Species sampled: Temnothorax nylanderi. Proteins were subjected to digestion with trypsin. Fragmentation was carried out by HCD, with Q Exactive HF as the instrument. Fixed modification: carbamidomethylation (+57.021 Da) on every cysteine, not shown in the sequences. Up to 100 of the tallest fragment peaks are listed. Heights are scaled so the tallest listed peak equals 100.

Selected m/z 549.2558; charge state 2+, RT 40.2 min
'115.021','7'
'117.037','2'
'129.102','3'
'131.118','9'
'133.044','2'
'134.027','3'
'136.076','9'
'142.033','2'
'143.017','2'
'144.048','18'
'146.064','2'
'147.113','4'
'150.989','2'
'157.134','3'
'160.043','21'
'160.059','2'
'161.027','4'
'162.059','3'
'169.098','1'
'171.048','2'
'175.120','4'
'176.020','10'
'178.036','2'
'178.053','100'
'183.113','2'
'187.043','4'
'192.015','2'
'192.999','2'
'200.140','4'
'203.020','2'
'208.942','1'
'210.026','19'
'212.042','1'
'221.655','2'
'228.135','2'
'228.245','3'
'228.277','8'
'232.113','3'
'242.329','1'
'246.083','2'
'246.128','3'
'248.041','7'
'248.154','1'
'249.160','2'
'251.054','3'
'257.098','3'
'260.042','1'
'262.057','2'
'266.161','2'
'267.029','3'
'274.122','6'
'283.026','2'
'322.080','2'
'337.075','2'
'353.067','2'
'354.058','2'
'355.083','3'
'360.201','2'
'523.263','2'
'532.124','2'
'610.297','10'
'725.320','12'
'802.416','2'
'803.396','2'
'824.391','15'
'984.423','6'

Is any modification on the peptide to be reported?
No reportable modification.

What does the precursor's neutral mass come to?
Mass (neutral) 1096.497 Da, computed as (m/z − 1.00728) × 2.

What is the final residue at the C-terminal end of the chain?
R, that is, arginine.

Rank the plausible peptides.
{"LCVDSYGQR": "99%"}

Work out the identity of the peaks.
- 133.044: immonium C(cam)
- 136.076: immonium Y
- 175.120: y1
- 246.128: a2
- 274.122: b2
- 360.201: y3
- 523.263: y4
- 610.297: y5
- 725.320: y6
- 824.391: y7
- 984.423: y8

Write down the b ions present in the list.
b2.

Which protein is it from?
Hemocytin isoform X1 (LOC112468038, A0A6J1RJ60, Temnothorax curvispinosus), residues 2688 to 2696 (shared; other genes: 1).